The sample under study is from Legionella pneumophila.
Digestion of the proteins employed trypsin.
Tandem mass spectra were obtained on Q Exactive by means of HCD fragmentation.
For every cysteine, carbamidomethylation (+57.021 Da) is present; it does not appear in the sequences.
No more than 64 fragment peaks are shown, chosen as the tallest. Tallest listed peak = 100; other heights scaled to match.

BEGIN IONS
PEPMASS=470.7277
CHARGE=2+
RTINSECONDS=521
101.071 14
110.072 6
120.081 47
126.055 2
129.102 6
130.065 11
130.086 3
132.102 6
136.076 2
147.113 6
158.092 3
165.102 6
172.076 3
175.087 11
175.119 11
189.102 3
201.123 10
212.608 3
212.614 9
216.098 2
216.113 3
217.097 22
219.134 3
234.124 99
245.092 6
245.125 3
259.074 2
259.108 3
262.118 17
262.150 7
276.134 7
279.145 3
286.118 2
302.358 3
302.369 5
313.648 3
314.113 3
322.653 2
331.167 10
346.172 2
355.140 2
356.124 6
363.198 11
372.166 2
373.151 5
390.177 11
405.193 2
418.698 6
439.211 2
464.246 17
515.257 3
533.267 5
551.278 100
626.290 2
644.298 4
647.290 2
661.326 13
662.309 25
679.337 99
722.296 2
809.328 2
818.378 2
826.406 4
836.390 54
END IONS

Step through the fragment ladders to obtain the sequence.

The neutral mass is 939.441 Da for the 2+ precursor at m/z 470.7277.

Start at 19.018 (water plus a proton) and follow the y series from the C-terminus:
y1 175.119: +156.101 = R
y2 262.150: +87.031 = S
y3 363.198: +101.048 = T
y4 464.246: +101.048 = T
y5 551.278: +87.032 = S
y6 679.337: +128.059 = Q
y7 826.406: +147.069 = F
Last y ion to whole peptide (MH+): 114.04 = N

b ladder as read from the N-terminus, with a proton (1.007) as the base:
b2 262.118: +261.111 = possibly F + N
b3 390.177: +128.059 = Q

Spectrum assigned to NFQSTTSR (calc. 939.441 Da).

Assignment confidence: 0.99
Marked peaks:
* 175.119 = y1
* 262.150 = y2
* 363.198 = y3
* 464.246 = y4
* 551.278 = y5
* 679.337 = y6
* 826.406 = y7
* 262.118 = b2
* 390.177 = b3
* 158.092 = y1-NH3
* 245.125 = y2-NH3
* 346.172 = y3-NH3
* 533.267 = y5-H2O
* 661.326 = y6-H2O
* 662.309 = y6-NH3
* 331.167 = y6-H2O²⁺
* 405.193 = y7-NH3²⁺
* 245.092 = b2-NH3
* 372.166 = b3-H2O
* 373.151 = b3-NH3
* 234.124 = a2
* 216.098 = internal QS
* 276.134 = internal FQ
* 101.071 = imm Q
* 120.081 = imm F